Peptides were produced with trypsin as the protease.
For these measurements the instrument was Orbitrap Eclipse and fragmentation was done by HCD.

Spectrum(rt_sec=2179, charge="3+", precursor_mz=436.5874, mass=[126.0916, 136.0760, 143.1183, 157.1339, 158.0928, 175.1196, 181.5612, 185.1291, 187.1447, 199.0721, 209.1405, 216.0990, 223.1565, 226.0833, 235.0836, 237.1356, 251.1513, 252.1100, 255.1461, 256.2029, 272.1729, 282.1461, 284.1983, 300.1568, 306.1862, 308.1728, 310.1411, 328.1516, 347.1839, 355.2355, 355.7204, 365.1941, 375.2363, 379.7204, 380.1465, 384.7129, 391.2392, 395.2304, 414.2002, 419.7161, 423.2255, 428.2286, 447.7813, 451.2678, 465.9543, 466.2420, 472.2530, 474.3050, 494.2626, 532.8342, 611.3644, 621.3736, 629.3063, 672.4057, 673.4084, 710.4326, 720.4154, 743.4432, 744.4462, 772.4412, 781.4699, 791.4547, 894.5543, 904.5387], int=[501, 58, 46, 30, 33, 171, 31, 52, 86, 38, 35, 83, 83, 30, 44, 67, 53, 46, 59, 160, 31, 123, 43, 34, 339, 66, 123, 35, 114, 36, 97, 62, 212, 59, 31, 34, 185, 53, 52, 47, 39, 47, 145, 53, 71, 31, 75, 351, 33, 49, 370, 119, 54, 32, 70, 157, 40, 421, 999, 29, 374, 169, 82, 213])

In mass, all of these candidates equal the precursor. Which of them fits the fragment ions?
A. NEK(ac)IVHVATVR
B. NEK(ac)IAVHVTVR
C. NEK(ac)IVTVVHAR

B, peptide NEK(ac)IAVHVTVR.

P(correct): 99%
Fragment annotation: 126.09 is imm K(ac)-17 | 143.12 is imm K(ac) | 158.09 is y1-17 | 175.12 is y1 | 216.10 is a2 | 226.08 is b2-18 | 284.20 is IAV internal | 306.19 is y5^2 | 308.17 is AVH internal | 355.24 is K(ac)IA internal | 355.72 is y6^2 | 375.24 is y3 | 391.24 is y7^2 | 414.20 is b3 | 447.78 is y8^2 | 474.31 is y4 | 532.83 is y9^2 | 611.36 is y5 | 710.43 is y6 | 781.47 is y7 | 894.55 is y8